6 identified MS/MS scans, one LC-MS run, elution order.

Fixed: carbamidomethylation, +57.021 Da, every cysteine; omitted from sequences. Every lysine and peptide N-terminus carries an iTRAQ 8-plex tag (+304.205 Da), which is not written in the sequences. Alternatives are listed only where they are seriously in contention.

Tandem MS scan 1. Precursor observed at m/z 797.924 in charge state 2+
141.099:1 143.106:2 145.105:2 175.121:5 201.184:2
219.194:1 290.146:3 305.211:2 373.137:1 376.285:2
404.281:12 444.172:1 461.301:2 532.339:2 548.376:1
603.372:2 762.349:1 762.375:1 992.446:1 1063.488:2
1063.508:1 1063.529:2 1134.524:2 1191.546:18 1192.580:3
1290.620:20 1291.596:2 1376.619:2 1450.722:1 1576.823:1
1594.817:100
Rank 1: VGAATETELEDR, very high
Modified residues: only the fixed ones; Formula: C59[13C]7H111N18[15N]O26; Cleavages seen: 7 of 11; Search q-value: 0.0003; Precursor neutral mass: 1593.833 Da
Annotation: 1594.82 [parent]; 1191.55 [y11]; 404.28 [b1]; 175.12 [y1]; 290.15 [y2]; 305.21 [tag ion]; 376.29 [a1]; 461.30 [b2]; 532.34 [b3]; 603.37 [b4]; 1063.49 [y9]; 1134.52 [y10]; 992.45 [y8]; 762.38 [y6]

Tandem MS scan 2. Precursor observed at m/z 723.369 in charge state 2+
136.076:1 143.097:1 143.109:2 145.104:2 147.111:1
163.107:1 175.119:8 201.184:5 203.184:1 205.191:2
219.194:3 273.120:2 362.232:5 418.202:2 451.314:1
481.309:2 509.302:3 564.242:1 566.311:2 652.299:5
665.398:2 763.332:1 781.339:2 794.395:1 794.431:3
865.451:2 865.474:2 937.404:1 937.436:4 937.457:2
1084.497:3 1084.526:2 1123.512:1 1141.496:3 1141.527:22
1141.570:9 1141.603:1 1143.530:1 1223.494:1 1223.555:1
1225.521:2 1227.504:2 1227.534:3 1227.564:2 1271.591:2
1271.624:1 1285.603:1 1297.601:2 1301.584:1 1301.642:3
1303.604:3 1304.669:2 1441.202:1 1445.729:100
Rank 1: GFGVEAYGADR, very high
Modified residues: only the fixed ones; Formula: C57[13C]7H96N17[15N]O20; Cleavages seen: 7 of 10; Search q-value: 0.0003; Precursor neutral mass: 1444.723 Da
Annotation: 1445.73 [parent]; 175.12 [y1]; 362.23 [b1]; 652.30 [y6]; 937.44 [y9]; 1084.50 [y10]; 794.43 [b5]; 509.30 [b2]; 781.34 [y7]; 665.40 [b4]; 418.20 [y4]; 865.47 [b6]; 481.31 [a2]; 273.12 [y2-NH3]; 564.24 [y5-NH3]; 1271.62 [b10]; 763.33 [y7-H2O]; 136.08 [Imm-Y]

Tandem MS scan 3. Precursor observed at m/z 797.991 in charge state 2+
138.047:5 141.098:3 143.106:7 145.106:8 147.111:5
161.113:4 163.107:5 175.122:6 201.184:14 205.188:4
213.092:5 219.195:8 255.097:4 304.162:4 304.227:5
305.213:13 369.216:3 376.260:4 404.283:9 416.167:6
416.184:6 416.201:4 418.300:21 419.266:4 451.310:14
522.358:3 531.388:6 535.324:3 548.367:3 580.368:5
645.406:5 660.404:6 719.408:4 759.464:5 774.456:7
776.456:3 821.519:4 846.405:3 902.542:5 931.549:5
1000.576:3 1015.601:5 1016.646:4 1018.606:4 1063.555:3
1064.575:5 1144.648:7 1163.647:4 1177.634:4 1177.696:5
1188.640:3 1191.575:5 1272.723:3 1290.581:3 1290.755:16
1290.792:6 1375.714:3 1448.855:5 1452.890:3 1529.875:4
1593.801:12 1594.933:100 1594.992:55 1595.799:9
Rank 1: IINEQLEK, very high
Modified residues: only the fixed ones; Formula: C57[13C]14H123N17[15N]2O21; Cleavages seen: 6 of 7; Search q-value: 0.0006; Precursor neutral mass: 1593.967 Da
Annotation: 418.30 [b1]; 451.31 [y1]; 305.21 [tag ion]; 1144.65 [b7]; 774.46 [b4]; 531.39 [b2]; 580.37 [y2]; 1177.70 [y7]; 1015.60 [b6]; 902.54 [b5]; 1064.58 [y6]; 821.52 [y4]

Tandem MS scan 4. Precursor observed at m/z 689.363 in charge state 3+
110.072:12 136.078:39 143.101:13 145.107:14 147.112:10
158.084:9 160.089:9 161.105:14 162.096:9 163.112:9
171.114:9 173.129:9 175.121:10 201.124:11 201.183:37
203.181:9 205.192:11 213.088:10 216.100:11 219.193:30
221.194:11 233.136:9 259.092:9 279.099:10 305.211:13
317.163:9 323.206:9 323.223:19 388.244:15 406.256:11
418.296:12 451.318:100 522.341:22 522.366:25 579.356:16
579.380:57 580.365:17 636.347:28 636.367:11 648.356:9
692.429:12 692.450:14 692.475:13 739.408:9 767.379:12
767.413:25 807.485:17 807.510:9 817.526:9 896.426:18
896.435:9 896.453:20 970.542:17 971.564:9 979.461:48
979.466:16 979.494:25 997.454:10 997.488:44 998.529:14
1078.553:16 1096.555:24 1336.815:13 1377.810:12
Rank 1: TTEMETVYDLGAK, very high
Modified residues: only the fixed ones; Formula: C76[13C]14H148N20[15N]2O30S; Cleavages seen: 10 of 12; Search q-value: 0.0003; Precursor neutral mass: 2065.067 Da
Annotation: 451.32 [y1]; 579.38 [y3]; 997.49 [b6]; 136.08 [Imm-Y]; 636.35 [b3]; 1096.56 [b7]; 807.49 [y5]; 970.54 [y6]; 979.47 [b6-H2O]; 1078.55 [b7-H2O]; 692.45 [y4]; 305.21 [tag ion]; 767.38 [b4]; 406.26 [b1]; 896.44 [b5]

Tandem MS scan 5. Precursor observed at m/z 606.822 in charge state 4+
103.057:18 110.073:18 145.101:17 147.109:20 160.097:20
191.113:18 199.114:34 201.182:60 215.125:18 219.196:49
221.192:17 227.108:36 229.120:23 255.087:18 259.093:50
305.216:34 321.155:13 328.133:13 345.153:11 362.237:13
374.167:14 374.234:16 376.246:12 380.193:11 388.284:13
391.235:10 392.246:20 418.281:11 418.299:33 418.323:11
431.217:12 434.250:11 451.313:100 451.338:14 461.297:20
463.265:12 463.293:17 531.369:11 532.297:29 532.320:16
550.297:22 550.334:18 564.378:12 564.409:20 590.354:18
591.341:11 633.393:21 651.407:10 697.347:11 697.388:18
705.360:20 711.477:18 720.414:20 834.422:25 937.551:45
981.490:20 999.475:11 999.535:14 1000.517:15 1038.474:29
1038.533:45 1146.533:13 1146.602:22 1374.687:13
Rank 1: SASFTSGGFVEIPEFLK, very high
Modified residues: only the fixed ones; Formula: C99[13C]14H174N24[15N]2O32; Cleavages seen: 8 of 16; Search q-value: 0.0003; Precursor neutral mass: 2423.259 Da
Annotation: 451.31 [y1]; 937.55 [y5]; 305.22 [tag ion]; 532.30 [b3-H2O]; 564.41 [y2]; 981.49 [b8-H2O]; 392.25 [b1]; 711.48 [y3]; 697.39 [b4]; 590.35 [y7++]; 1374.69 [b11]

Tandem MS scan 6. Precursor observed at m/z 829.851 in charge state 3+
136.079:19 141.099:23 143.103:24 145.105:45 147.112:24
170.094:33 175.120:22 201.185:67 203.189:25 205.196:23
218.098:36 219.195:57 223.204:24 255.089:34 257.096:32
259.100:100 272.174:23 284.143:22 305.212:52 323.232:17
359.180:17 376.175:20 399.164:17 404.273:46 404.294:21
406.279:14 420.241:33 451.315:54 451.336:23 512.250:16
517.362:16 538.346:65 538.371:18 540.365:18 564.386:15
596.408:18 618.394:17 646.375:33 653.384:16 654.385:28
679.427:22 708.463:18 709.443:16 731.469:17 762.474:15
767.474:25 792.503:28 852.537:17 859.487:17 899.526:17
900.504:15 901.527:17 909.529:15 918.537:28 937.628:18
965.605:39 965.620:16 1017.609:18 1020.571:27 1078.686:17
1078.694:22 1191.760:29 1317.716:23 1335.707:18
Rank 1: DKLILPFMELDIK, high
Modified residues: only the fixed ones; Formula: C95[13C]21H195N24[15N]3O29S; Cleavages seen: 8 of 12; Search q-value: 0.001; Precursor neutral mass: 2486.531 Da
Annotation: 451.32 [y1]; 305.21 [tag ion]; 420.24 [b1]; 792.50 [y4]; 1078.69 [b4]; 679.43 [y3]; 596.41 [b5++]; 937.63 [a3]; 852.54 [b2]; 965.62 [b3]; 709.44 [b7-H2O++]

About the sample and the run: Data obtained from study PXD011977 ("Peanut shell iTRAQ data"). Sample from Arachis hypogaea. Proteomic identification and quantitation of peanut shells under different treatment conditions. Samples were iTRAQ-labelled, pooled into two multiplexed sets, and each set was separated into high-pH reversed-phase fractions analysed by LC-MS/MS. Recorded for this sample: run type: fraction series; material: shell; extract: high-pH reversed-phase peptide fraction; itraq channels: mixed treatment conditions. Protease: trypsin. Instrument | TripleTOF 5600.